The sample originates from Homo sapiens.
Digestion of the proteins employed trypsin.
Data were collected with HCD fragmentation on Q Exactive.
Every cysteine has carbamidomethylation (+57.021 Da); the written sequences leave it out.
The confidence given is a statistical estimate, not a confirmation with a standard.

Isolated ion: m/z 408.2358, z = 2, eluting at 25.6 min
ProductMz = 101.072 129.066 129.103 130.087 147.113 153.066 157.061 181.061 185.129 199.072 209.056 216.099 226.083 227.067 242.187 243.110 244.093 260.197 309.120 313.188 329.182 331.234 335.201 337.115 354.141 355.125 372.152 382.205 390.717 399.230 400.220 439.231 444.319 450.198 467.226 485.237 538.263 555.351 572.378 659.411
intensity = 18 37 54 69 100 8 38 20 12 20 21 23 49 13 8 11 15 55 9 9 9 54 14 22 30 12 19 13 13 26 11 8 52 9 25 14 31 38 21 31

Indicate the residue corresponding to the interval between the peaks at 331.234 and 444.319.
It works out to 113.085, which fits leucine or isoleucine (L/I) (residue mass 113.084).

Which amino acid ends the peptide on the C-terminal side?
K, lysine.

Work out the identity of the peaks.
147.113 y1; 260.197 y2; 331.234 y3; 444.319 y4; 572.378 y5; 244.093 b2; 372.152 b3; 485.237 b4; 129.103 y1-H2O; 130.087 y1-NH3; 242.187 y2-H2O; 555.351 y5-NH3; 335.201 y6-NH3 2+; 226.083 b2-H2O; 227.067 b2-NH3; 354.141 b3-H2O; 355.125 b3-NH3; 467.226 b4-H2O; 538.263 b5-H2O; 216.099 a2; 399.230 precursor-H2O 2+; 185.129 LA internal; 243.110 NQ internal; 313.188 QLA internal; 101.072 Q immonium

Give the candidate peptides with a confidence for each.
ENQLAIK
Reliability: very strong
Not ruled out: none